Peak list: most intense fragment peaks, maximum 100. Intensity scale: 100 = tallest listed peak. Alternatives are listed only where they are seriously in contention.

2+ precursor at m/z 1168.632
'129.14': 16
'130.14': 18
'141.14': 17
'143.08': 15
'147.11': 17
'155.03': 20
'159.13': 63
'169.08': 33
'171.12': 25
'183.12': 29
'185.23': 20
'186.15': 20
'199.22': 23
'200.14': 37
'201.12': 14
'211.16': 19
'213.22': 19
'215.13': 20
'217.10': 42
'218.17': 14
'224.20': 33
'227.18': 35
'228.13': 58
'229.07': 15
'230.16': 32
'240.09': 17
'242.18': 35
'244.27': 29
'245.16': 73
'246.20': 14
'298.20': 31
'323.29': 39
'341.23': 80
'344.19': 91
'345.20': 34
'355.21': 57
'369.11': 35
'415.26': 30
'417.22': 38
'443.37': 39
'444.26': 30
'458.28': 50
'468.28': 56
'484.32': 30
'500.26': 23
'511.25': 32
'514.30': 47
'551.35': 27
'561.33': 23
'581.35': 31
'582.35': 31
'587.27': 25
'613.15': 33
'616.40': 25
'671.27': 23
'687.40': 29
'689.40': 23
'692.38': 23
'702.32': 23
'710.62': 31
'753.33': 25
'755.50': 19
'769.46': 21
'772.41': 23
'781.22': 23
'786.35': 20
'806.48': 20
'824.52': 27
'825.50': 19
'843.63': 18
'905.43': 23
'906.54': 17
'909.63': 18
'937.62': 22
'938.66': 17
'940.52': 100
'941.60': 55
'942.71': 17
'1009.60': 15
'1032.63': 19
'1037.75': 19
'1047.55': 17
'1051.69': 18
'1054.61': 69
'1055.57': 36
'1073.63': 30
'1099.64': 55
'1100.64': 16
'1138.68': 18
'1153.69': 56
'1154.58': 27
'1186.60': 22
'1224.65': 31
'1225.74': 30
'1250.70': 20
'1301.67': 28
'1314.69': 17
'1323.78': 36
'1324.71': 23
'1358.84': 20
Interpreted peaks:
- y1, 147.11
- y9, 1073.63
- y10, 1186.60
- y12, 1314.69
- y21++, 1047.55
- b5, 484.32
- b7, 710.62
- y1-H2O, 129.14
- y1-NH3, 130.14
- y2-H2O, 242.18
- y3-H2O, 341.23
- b7-H2O, 692.38
- a2, 215.13
Best match: ELPGSIIIAGAGAIGM[Oxidation]EFAYVLK
ID confidence: 0.90
Also possible: none in contention
Mods: oxidation on M16; Chemical formula: C108H174N24O31S; Cleavages seen: 7 of 22; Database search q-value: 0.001; Taxon: Mycolicibacterium smegmatis; Observed mass: 2335.249 Da

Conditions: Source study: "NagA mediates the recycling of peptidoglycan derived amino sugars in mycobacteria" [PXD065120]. Taxonomy: Mycolicibacterium smegmatis. Conditions of this sample: material: whole cells; medium: Middlebrook 7H9; time: mid-exponential phase (OD600 0.8); genotype: wild type. The enzyme used for digestion was trypsin. The instrument was Orbitrap Fusion. Expect fragment mass errors of up to 0.5 m/z.